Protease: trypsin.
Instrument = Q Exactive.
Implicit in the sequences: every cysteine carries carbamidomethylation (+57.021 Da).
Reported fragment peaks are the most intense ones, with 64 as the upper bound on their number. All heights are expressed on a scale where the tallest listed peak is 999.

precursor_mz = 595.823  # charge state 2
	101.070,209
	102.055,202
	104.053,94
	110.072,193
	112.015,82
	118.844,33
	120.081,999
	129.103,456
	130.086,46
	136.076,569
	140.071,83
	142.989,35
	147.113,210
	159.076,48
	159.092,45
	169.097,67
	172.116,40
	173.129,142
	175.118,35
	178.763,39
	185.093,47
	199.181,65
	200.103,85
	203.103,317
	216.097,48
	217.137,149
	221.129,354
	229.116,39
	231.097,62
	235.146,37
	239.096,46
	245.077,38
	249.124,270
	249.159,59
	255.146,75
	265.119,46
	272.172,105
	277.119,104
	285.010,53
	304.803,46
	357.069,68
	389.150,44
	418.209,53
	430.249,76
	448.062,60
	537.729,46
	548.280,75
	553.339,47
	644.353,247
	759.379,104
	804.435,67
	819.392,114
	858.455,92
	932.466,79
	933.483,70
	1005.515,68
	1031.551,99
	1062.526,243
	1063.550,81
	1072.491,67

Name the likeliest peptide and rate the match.
KGFVDCIVPR - firm

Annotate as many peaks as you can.
y1 +R 175.12; y2 +P 272.17; y5 +CIV 644.35; y6 +D 759.38; y7 +V 858.46; y8 +F 1005.52; y9 +G 1062.53; y2-17 255.15; b2-17 169.10; internal DCI 389.15; imm F 120.08

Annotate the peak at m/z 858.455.
That peak, m/z 858.455, is y7: the last 7 residues (VDCIVPR), charge 1+.

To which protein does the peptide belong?
Acetyl-coenzyme A carboxylase carboxyl transferase subunit beta (accD, S6A8V7, Treponema pedis), residues 227 to 236.

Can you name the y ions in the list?
y1, y2, y5, y6, y7, y8 and y9.

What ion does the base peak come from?
That's imm F at m/z 120.081, in other words the immonium ion of phenylalanine.